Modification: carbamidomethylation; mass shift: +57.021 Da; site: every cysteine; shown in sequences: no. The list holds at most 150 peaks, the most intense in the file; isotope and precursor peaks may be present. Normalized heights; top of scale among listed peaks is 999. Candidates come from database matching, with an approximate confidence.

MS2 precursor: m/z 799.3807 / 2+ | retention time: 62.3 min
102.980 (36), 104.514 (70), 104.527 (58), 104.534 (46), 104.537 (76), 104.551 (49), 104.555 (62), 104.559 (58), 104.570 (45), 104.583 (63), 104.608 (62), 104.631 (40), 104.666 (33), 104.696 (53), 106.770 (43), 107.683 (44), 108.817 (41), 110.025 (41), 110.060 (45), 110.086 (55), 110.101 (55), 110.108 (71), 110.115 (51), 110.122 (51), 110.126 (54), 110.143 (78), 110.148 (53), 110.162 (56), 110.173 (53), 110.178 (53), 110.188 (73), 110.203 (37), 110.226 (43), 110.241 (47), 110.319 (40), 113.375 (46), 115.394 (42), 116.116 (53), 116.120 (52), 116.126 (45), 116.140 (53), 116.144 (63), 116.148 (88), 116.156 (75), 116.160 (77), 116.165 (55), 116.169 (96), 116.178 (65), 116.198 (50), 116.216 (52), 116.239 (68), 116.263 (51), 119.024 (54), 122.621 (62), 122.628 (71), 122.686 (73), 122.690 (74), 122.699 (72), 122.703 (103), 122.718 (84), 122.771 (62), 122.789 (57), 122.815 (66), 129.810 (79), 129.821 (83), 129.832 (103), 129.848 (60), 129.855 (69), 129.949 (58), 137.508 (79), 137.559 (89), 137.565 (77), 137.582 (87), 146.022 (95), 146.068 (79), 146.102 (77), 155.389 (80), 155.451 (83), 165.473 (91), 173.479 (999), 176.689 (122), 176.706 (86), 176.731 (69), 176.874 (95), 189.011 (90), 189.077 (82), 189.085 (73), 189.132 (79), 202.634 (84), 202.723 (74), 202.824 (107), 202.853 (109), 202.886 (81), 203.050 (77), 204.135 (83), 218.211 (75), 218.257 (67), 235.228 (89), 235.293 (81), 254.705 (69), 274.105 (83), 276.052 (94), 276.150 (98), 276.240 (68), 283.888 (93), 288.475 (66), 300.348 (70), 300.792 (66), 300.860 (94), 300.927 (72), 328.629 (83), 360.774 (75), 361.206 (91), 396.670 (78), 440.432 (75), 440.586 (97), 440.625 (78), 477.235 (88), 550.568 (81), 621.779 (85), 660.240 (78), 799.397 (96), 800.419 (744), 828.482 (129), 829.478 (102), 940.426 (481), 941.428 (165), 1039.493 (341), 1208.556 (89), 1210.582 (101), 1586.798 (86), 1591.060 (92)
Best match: ATSEGLVGCFVSADGK (confidence 90%)
PTMs: only the fixed ones | Monoisotopic mass: 1596.7454 Da | Mass error: +0.9 ppm | Intensity explained: 11% | Bond coverage: 5 of 15 | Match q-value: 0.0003 | Taxon: Nitratidesulfovibrio vulgaris | Neutral mass: 1596.747 Da | Residues the ladder does not order: A1-L6, G8-V11, A13-D14, G15-K16
Fragment assignments: 204.135: y2, 477.235: y5, 940.426: y9, 941.428: y9 13C, 1039.493: y10, 1208.556: b12

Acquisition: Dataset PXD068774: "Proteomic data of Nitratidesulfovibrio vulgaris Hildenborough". The specimen is from Nitratidesulfovibrio vulgaris str. Hildenborough. Sample details: strain: Hildenborough DSM 644; material: whole cell pellet; treatment: no sulfamethoxazole; dose: 0 µM; medium: hydrogen, acetate, sulfate; time: day 31, late stationary phase; extract: tryptic digest of crude extract. Enzymatic digestion was performed using trypsin. Run on Orbitrap Fusion, fragmented with HCD.